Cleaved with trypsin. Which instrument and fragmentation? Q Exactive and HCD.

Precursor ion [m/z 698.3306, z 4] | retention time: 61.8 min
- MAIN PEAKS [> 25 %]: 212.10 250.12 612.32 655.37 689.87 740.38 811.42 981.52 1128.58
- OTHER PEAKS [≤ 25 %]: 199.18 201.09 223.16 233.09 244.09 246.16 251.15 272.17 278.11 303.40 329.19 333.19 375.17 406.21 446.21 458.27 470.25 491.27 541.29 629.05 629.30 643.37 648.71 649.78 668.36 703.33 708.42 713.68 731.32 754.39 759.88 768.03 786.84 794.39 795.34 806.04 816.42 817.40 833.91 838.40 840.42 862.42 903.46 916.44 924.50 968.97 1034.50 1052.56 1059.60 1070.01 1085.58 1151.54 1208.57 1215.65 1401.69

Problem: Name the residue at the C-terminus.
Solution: Arginine (R).

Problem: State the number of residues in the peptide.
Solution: Peptide length = 26 residues.

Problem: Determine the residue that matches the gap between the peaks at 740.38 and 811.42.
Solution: Measured gap 71.04 versus residue mass 71.04: a match to alanine (A).

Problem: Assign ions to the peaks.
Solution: y2+ at 246.16 | y3+ at 333.19 | y4+ at 470.25 | y5+ at 541.29 | y6+ at 612.32 | y7+ at 740.38 | y8+ at 811.42 | y8++ at 406.21 | y9+ at 924.50 | y10+ at 981.52 | y10++ at 491.27 | y11+ at 1052.56 | y14+ at 1401.69 | y16++ at 833.91 | y17++ at 862.42 | y19++ at 968.97 | y20++ at 1034.50 | y21++ at 1070.01 | y21+++ at 713.68 | y22++ at 1151.54 | y22+++ at 768.03 | y23++ at 1208.57 | y23+++ at 806.04 | y24+++ at 838.40 | y24++++ at 629.05 | b2+ at 278.11 | b3+ at 375.17 | y8-NH3+ at 794.39 | a2+ at 250.12 | int(PN) at 212.10 | int(PNYA) at 446.21 | y24++++ isotope at 629.30

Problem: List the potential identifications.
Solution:
1. NYPNYAMNVGHQGEYAGIAQAAHSAR - 99%